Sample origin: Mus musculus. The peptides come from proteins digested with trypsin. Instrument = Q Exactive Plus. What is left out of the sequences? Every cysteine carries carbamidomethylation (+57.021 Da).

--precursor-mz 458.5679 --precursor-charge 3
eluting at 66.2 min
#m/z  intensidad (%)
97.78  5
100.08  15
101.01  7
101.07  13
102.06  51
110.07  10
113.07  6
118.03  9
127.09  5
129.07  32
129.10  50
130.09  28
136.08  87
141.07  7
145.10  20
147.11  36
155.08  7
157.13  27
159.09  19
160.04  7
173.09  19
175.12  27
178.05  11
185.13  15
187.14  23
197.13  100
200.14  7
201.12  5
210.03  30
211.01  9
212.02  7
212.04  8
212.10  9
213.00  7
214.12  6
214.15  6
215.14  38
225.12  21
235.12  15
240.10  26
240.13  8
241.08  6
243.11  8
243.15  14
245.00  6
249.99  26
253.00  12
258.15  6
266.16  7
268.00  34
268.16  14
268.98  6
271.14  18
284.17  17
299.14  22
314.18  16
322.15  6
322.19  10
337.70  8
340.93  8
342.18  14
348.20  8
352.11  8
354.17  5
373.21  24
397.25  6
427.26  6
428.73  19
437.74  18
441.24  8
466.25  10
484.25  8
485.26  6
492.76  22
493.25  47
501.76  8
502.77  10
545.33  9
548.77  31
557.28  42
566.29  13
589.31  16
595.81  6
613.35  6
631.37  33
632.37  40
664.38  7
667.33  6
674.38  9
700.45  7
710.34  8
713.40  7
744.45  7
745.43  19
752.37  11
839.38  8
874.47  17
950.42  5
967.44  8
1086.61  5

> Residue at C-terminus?
Residue: lysine (K).

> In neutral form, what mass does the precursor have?
1372.682 Da, obtained as 3 × (m/z − 1.00728).

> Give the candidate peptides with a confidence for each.
1) ELEQEAERLEK (0.99)

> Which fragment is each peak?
{"immonium Q": 101.07, "a1": 102.06, "y1-H2O": 129.10, "y1-NH3": 130.09, "y1": 147.11, "a2": 215.14, "b2-H2O": 225.12, "y2-H2O": 258.15, "y5^2": 337.70, "b3-H2O": 354.17, "y6^2": 373.21, "y7-H2O^2": 428.73, "y7^2": 437.74, "y8-H2O^2": 492.76, "y8-NH3^2": 493.25, "y8^2": 501.76, "y4": 545.33, "y9-H2O^2": 557.28, "y9^2": 566.29, "y5": 674.38, "y6": 745.43, "y7": 874.47, "b8-H2O": 967.44}

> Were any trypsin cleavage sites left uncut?
Yes, 1: after R8.

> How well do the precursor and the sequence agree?
That is an error of -1.1 ppm, since the calculated m/z is 458.5684.

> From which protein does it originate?
Centriole and centriolar satellite protein OFD1 (Ofd1, Q80Z25), residues 638 to 648.

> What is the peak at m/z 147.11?
m/z 147.11, ion y1, the last residue (K), charge 1+.